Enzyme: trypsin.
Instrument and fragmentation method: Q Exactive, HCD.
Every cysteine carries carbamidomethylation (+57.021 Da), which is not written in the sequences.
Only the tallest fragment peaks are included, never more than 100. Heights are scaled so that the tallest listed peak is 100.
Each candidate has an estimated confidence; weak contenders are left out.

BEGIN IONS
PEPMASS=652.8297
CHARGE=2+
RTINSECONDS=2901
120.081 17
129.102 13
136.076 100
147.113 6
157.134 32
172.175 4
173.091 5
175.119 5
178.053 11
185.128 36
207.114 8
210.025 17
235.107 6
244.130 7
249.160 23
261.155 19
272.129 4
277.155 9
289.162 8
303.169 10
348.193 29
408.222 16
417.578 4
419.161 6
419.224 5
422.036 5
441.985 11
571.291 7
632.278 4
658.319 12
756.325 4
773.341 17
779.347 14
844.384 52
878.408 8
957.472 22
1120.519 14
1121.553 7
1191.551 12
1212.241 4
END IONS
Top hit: IAYLADSYFNK, 99%
Theoretical neutral mass: 1303.6449 Da | Precursor error: -0.0 ppm | Cleavages seen: 10 of 10 | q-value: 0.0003 | Stretches of unproven order: none
Peaks accounted for: y1 (147.113), y2 (261.155), y3 (408.222), y4 (571.291), y5 (658.319), y6 (773.341), y7 (844.384), y8 (957.472), y9 (1120.519), y10 (1191.551), b2 (185.128), b3 (348.193), y1-H2O (129.102), y2-NH3 (244.130), y6-NH3 (756.325), a2 (157.134), AY-CO internal (207.114), AY internal (235.107), YL-CO internal (249.160), YL internal (277.155), immonium F (120.081), immonium Y (136.076)